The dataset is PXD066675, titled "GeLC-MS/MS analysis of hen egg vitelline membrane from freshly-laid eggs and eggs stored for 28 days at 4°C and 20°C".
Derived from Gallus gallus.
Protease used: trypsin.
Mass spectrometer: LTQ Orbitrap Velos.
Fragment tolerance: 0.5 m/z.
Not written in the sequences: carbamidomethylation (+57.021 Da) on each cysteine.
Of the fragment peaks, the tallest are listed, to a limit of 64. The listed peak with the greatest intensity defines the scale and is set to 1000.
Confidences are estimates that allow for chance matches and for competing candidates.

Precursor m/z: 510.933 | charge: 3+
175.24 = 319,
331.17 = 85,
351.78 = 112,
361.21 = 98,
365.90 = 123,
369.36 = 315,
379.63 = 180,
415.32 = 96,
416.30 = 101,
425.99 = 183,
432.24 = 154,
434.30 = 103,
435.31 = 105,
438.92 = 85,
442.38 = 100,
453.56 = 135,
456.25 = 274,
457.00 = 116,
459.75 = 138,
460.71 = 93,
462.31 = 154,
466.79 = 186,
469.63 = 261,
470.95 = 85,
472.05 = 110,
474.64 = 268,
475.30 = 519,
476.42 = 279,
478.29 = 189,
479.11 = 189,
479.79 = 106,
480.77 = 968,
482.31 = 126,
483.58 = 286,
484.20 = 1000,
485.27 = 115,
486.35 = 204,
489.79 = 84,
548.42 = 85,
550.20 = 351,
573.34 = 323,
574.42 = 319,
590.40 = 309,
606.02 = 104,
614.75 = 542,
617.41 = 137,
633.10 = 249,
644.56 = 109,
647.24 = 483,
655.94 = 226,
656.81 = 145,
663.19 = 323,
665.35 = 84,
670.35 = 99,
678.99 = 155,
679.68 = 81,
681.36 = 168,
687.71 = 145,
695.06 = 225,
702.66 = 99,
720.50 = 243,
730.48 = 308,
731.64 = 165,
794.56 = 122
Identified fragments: {"y1": 175.24, "y2": 331.17, "y3": 432.24, "y5": 590.40, "y6++": 369.36, "y7++": 425.99, "y10++": 614.75, "b5": 681.36, "b11++": 678.99, "b9++ or y9++": 550.20}
Peptide: M[Oxidation]REFTLFSATRR
Confidence: secure
Modifications: oxidation on M1
Molecular formula: C66H107N21O19S
Monoisotopic mass: 1529.7773 Da
Cleavages seen: 7 of 11
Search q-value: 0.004
Protein's organism: Gallus gallus
Residues whose order the peaks leave open: M1-R2, E3-T5, S8-A9